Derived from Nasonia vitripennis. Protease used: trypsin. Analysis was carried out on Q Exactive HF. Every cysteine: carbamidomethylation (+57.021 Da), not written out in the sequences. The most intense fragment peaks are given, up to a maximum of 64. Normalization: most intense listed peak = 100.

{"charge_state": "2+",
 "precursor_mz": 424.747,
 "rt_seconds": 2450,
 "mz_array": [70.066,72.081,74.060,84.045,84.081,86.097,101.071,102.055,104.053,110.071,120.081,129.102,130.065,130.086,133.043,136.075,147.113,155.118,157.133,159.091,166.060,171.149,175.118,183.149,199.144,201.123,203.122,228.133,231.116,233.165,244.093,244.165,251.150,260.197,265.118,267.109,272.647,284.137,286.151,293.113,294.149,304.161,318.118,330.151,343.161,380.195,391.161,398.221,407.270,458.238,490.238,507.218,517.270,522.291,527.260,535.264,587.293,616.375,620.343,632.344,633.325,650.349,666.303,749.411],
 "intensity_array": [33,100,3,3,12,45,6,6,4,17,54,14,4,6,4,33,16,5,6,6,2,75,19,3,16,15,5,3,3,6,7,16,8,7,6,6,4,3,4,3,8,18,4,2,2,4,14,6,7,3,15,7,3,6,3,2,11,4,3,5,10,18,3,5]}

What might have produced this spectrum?
VVQDFIK
Assignment confidence: high

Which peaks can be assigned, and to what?
Imm-V at 72.081, Imm-Q-NH3 at 84.045, Imm-K-NH3 at 84.081, Imm-L/I at 86.097, Imm-Q at 101.071, Imm-F at 120.081, y1-H2O at 129.102, y1-NH3 at 130.086, y1 at 147.113, a2 at 171.149, b2 at 199.144, int. VQ at 228.133, int. QD at 244.093, y2 at 260.197, int. VQD at 343.161, int. QDF at 391.161, y4 at 522.291, y5-H2O at 632.344, y5-NH3 at 633.325, y5 at 650.349, y6 at 749.411

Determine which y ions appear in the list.
y1, y2, y4, y5 and y6.

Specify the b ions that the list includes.
b2.

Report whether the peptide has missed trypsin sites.
Missed cleavages: none.

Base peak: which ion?
You are looking at Imm-V at m/z 72.081, which corresponds to the immonium ion of valine.